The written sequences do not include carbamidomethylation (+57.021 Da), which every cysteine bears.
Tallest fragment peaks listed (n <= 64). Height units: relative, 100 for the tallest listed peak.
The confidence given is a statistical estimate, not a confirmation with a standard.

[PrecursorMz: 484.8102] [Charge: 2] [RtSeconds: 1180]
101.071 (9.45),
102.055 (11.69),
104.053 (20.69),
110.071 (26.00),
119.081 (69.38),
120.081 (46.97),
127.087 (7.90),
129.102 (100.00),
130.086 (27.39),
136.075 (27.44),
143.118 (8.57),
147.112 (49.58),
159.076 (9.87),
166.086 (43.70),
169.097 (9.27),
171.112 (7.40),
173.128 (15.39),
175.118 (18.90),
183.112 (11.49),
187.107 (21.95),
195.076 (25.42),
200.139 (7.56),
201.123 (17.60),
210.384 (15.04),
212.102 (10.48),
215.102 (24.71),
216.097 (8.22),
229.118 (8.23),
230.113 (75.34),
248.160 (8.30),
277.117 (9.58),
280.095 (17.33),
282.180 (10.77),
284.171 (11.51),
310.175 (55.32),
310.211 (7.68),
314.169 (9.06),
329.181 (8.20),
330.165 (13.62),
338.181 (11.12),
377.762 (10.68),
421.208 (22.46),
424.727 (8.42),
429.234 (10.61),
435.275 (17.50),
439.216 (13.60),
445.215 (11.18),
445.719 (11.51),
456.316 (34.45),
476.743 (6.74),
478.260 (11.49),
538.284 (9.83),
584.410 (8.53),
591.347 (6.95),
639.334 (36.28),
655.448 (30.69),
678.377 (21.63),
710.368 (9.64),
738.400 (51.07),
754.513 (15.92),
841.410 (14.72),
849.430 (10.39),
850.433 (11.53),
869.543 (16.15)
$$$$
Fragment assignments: 147.112 -> y(1); 456.316 -> y(4); 584.410 -> y(5); 655.448 -> y(6); 754.513 -> y(7); 377.762 -> y(7)(2+); 869.543 -> y(8); 435.275 -> y(8)(2+); 215.102 -> b(2); 314.169 -> b(3); 129.102 -> y(1)-18; 130.086 -> y(1)-17; 187.107 -> a(2); 310.211 -> int. PLV
Suggested sequence: VDVAKPLVK (prob. 0.99)
PTMs: none | Elemental formula: C45H81N11O12 | Calculated monoisotopic mass: 967.6066 Da | Error: -0.8 ppm | Share of listed intensity explained: 29% | Bond coverage: 6 of 8 | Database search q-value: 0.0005

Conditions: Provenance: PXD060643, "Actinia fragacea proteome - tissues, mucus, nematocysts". Taxon: Actinia fragacea. Cleavage enzyme: trypsin. The instrument was Q Exactive HF, and the fragmentation method was HCD.